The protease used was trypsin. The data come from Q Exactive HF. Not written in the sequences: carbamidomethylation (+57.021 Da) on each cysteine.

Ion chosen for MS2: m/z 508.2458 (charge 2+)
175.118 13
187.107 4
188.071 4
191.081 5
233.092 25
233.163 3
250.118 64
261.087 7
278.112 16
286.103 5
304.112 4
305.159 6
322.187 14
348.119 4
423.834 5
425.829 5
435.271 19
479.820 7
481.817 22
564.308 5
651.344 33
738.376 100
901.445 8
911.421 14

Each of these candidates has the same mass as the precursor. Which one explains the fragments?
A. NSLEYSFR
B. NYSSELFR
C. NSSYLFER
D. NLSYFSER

Candidate B: NYSSELFR.

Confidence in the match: near certain
Explained peaks: [(175.118, "y1"), (322.187, "y2"), (435.271, "y3"), (564.308, "y4"), (651.344, "y5"), (738.376, "y6"), (901.445, "y7"), (278.112, "b2"), (305.159, "y2-NH3"), (261.087, "b2-NH3"), (348.119, "b3-NH3"), (250.118, "a2"), (286.103, "internal SSE-H2O"), (304.112, "internal SSE")]